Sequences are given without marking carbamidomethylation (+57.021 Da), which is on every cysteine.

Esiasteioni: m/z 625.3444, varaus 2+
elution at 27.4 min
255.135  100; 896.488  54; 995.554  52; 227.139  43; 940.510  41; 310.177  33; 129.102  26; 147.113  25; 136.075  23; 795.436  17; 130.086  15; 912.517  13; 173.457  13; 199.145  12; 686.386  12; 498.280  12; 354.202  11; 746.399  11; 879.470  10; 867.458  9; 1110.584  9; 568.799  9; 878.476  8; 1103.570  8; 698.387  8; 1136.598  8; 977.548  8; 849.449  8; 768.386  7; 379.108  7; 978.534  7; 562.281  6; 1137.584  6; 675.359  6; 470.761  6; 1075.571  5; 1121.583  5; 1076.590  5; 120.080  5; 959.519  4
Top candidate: [+26.0157]-IDVTSRLEYK
Match confidence: weak
Neutral mass: 1248.674 Da
Peak annotations: 129.102 (y1-H2O), 130.086 (y1-NH3), 136.075 (Y immonium), 147.113 (y1), 227.139 (a2), 255.135 (b2), 310.177 (y2), 354.202 (b3), 470.761 (b8(2+)), 498.280 (y8(2+)), 698.387 (b6), 795.436 (y6), 878.476 (y7-H2O), 896.488 (y7), 912.517 (a8), 940.510 (b8), 977.548 (y8-H2O), 978.534 (y8-NH3), 995.554 (y8), 1103.570 (b9), 1110.584 (y9)

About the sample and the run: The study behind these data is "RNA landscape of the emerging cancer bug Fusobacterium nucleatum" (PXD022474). The biological source of the sample is Fusobacterium nucleatum subsp. nucleatum ATCC 23726. Conditions of this sample: strain: ATCC 23726. Digestion protease: trypsin. Acquisition details: instrument Orbitrap Fusion, fragmentation HCD.